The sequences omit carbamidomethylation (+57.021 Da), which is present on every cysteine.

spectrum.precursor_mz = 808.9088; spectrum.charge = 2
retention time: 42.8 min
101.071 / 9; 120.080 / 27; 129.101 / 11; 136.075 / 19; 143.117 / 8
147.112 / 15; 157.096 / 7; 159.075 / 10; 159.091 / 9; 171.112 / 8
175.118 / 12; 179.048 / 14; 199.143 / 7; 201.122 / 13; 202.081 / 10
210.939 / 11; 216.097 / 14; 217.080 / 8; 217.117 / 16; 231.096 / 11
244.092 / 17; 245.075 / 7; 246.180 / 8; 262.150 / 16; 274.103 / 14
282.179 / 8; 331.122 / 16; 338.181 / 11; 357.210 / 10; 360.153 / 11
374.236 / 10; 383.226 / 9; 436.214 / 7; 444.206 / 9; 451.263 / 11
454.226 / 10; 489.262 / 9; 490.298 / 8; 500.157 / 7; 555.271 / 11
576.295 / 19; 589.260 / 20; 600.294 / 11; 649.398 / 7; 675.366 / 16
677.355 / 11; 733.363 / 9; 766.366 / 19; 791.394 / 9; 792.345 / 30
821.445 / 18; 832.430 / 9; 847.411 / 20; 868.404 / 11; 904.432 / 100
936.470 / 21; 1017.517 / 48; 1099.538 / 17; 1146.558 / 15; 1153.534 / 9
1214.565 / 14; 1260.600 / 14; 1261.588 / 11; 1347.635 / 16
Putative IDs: {"VGLSNELGGDVSDQVK": "almost certain"}
Modified residues: none
Molecular formula: C67H113N19O27
Precursor mass error: -1.4 ppm
Share of listed intensity explained: 41%
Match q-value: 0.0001
Assignments:
101.071 / 9 imm Q; 120.080 / 27 ?; 129.101 / 11 a2; 136.075 / 19 ?; 143.117 / 8 ?
147.112 / 15 y1; 157.096 / 7 b2; 159.075 / 10 ?; 159.091 / 9 ?; 171.112 / 8 ?
175.118 / 12 ?; 179.048 / 14 ?; 199.143 / 7 ?; 201.122 / 13 ?; 202.081 / 10 ?
210.939 / 11 ?; 216.097 / 14 ?; 217.080 / 8 ?; 217.117 / 16 ?; 231.096 / 11 ?
244.092 / 17 ?; 245.075 / 7 ?; 246.180 / 8 y2; 262.150 / 16 ?; 274.103 / 14 ?
282.179 / 8 ?; 331.122 / 16 int. SNE; 338.181 / 11 ?; 357.210 / 10 b4; 360.153 / 11 ?
374.236 / 10 y3; 383.226 / 9 ?; 436.214 / 7 ?; 444.206 / 9 y9-NH3++; 451.263 / 11 ?
454.226 / 10 b5-NH3; 489.262 / 9 y4; 490.298 / 8 ?; 500.157 / 7 ?; 555.271 / 11 ?
576.295 / 19 y5; 589.260 / 20 ?; 600.294 / 11 b6; 649.398 / 7 ?; 675.366 / 16 y6
677.355 / 11 ?; 733.363 / 9 ?; 766.366 / 19 ?; 791.394 / 9 ?; 792.345 / 30 ?
821.445 / 18 ?; 832.430 / 9 ?; 847.411 / 20 y8; 868.404 / 11 ?; 904.432 / 100 y9
936.470 / 21 ?; 1017.517 / 48 y10; 1099.538 / 17 ?; 1146.558 / 15 y11; 1153.534 / 9 ?
1214.565 / 14 ?; 1260.600 / 14 y12; 1261.588 / 11 ?; 1347.635 / 16 y13

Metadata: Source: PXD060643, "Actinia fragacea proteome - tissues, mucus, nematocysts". Organism(s): Actinia fragacea. The sample: extract: SDT buffer protein extract, trypsin digest. Digestion enzyme: trypsin. Acquisition: HCD on Q Exactive HF.